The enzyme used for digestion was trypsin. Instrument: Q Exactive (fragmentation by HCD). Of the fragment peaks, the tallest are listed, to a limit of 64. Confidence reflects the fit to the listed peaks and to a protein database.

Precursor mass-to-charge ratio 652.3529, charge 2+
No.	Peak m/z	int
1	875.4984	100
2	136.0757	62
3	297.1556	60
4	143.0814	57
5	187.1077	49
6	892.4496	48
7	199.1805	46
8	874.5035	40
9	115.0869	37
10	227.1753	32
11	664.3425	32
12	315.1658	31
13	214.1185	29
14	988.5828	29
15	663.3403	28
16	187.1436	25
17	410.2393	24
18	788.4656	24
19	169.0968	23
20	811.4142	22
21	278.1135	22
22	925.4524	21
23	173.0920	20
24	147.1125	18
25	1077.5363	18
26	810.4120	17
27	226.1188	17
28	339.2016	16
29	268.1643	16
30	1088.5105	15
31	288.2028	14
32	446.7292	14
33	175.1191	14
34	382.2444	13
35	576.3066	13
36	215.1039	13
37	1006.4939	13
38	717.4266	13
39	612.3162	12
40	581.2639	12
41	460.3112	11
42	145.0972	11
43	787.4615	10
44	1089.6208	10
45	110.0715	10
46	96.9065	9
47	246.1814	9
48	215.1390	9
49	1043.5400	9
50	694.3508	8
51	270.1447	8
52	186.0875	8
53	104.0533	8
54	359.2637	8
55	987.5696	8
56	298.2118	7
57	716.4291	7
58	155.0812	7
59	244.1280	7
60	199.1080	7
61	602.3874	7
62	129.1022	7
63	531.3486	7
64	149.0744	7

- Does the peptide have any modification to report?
  No, none to report.

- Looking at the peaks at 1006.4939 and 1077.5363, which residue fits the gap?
  The spacing of 71.0424 matches alanine (A), whose residue mass is 71.0371.

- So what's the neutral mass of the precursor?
  Computed: 1302.691 Da. Method: (m/z − 1.00728) × 2.

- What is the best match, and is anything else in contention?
  LLANPTIENYR [high]

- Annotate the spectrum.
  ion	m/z
Imm-Y	136.0757
y1	175.1191
a2	199.1805
b2	227.1753
b3	298.2118
y7^2	446.7292
y4	581.2639
y5	694.3508
y7	892.4496
y8	1006.4939
y9	1077.5363
Likely also present: AAATISANAATIVK/2 at m/z 651.37, with b2 143.0814, y1 147.1125, b3 214.1185, y2 246.1814, b4 315.1658, y3 359.2637, y4 460.3112, y5 531.3486, y6 602.3874, y7 716.4291, y8 787.4615, y9 874.5035